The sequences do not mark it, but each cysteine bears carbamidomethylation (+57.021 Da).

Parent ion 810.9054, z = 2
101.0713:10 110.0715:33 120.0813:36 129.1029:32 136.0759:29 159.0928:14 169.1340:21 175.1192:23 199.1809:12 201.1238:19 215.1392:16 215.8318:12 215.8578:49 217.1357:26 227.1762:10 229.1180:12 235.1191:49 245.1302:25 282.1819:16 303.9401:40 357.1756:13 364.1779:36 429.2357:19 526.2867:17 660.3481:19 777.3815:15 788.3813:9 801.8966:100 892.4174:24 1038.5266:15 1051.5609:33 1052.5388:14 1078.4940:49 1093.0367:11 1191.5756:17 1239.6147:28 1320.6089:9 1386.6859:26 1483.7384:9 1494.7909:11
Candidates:
- HPFFFGLDWEGLR [90%]
PTMs: none
Formula: C80H105N19O18
Theoretical neutral mass: 1619.7885 Da
Source protein: Myotonin-protein kinase (Dmpk, P54265)
Precursor neutral mass: 1619.796 Da
Order not shown by the fragments: F4-D8, W9-L12
Identified fragments:
801.8966,parent-H2O 2+
235.1191,b2
120.0813,imm F
364.1779,b3-H2O
110.0715,imm H
1239.6147,y10
1386.6859,y11
175.1192,y1
660.3481,y5
159.0928,imm W
1483.7384,y12

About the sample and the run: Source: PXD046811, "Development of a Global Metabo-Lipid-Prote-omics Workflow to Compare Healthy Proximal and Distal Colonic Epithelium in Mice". The biological material was derived from Mus musculus. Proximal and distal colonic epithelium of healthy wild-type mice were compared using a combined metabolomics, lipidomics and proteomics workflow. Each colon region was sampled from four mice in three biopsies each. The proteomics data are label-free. Sample conditions: genotype: wild type; health: healthy. Protease for the digest: trypsin. The fragmentation method was HCD, and the measurements were made on Q Exactive HF-X.